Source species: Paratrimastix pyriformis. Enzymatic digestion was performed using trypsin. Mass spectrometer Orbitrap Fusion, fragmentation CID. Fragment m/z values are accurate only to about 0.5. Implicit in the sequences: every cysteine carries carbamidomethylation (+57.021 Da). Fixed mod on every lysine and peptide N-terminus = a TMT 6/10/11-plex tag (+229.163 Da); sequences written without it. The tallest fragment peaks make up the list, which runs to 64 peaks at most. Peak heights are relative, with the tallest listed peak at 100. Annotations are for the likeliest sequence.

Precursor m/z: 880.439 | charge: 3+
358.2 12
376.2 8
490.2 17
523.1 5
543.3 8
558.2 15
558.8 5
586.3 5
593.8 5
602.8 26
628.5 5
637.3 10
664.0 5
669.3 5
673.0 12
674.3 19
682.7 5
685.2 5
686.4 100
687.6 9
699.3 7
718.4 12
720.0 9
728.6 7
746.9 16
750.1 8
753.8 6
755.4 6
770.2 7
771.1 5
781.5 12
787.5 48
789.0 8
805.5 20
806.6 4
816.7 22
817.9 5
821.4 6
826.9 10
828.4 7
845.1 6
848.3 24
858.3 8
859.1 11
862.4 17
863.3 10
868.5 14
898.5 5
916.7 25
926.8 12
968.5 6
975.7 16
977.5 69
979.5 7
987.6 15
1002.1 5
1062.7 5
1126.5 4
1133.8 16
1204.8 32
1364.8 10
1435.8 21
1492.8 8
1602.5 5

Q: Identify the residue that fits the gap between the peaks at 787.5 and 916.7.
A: The residue mass of glutamate (E) is 129.0, which matches the gap of 129.2.

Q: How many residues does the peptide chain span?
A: Residue count: 20.

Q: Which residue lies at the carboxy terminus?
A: That is lysine (K).

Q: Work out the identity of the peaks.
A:
b1	358.2
y1	376.2
y2	490.2
b3	586.3
y4	686.4
y4 iso1	687.6
b4	699.3
y11++ or b11++	718.4
b12++	746.9
y5	787.5
b13++	826.9
b14++	862.4
y6	916.7
b6	975.7
b16++	977.5
y7	987.6
b7	1062.7
b8	1133.8
y9 or b9	1204.8
b10	1364.8
y11 or b11	1435.8
b12	1492.8

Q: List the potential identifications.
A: QPMLEFSAACAGCAETPVNK
How sure: 99%

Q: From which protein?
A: Pyruvate:ferredoxin oxidoreductase (PAPYR_12211, A0ABQ8U3W5), residues 1527 to 1546.

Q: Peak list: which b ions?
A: b1, b3, b4, b6, b7, b8, b10, b12, b13, b14 and b16.

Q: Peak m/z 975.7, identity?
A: What appears at m/z 975.7 is b6, namely the first 6 residues (QPMLEF), charge 1+.

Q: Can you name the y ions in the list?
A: y1, y2, y4, y5, y6 and y7.